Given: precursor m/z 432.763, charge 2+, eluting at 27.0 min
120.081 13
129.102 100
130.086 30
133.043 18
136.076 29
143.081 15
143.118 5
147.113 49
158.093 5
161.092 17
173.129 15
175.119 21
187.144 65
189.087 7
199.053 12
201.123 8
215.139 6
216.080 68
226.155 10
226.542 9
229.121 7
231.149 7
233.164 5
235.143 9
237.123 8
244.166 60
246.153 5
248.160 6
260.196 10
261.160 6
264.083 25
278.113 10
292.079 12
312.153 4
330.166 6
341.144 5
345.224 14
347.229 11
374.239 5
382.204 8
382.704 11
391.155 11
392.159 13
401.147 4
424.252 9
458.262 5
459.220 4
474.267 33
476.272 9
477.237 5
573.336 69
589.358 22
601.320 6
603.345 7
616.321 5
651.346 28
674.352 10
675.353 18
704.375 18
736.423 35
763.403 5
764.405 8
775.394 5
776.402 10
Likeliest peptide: KFIESLK
How sure: 99%
Chemical formula: C41H69N9O11; Explained intensity: 27%; Bond coverage: 6 of 6; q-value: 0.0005; From protein: tRNA nucleotidyltransferase/poly(A) polymerase (Ferpe_1431, H9UDA9); Residues: 759-765; Precursor neutral mass: 863.511 Da; Order not fixed by the main ion series: none
Ion assignments: 129.102 y1-H2O, 147.113 y1, 736.423 y6, 130.086 y1-NH3, 589.358 y5, 120.081 immonium F, 347.229 y3, 260.196 y2, 476.272 y4, 424.252 prec-NH3²⁺, 458.262 y4-H2O
Likely interfering peptide: C(cam)MVEVAR/2 at m/z 432.71, with 175.119 y1, 292.079 b2, 345.224 y3, 474.267 y4, 573.336 y5, 704.375 y6

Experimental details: Species sampled: Fervidobacterium pennivorans DSM 9078. Recorded for this sample: strain: DSM 9078; genome: CP003260. Proteins were digested with trypsin. Spectra were acquired on Orbitrap Exploris 480.